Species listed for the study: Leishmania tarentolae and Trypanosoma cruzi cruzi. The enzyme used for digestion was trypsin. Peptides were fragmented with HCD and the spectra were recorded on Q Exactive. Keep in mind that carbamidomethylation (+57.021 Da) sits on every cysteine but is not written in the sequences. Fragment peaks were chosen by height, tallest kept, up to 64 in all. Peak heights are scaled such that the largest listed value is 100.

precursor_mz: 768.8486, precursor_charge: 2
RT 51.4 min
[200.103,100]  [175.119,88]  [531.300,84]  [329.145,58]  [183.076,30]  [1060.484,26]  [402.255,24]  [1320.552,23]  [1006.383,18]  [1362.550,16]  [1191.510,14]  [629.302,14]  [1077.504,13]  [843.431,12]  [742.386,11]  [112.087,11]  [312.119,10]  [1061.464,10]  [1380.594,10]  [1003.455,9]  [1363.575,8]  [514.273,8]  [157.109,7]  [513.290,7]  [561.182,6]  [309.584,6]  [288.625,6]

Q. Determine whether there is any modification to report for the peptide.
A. The answer is no.

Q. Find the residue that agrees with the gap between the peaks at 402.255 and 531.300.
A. Spacing 129.045 -> glutamate (E), residue mass 129.043.

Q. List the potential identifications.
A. {"AQEMGCTLDEARR": 0.99}

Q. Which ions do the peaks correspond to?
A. b2+ = 200.103; y1+ = 175.119; y4+ = 531.300; b3+ = 329.145; b2-NH3+ = 183.076; y9-NH3+ = 1060.484; y3+ = 402.255; y11-NH3+ = 1320.552; b9+ = 1006.383; y10-NH3+ = 1191.510; y5-NH3+ = 629.302; y9+ = 1077.504; y7-NH3+ = 843.431; y6-NH3+ = 742.386; immonium R-NH3 = 112.087; b3-NH3+ = 312.119; y8-NH3+ = 1003.455; y4-NH3+ = 514.273; y1-H2O+ = 157.109; y4-H2O+ = 513.290

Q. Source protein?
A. C2H2-type domain-containing protein (LtaPh_2903700, A0A640KKP7, Leishmania tarentolae), residues 122 to 134.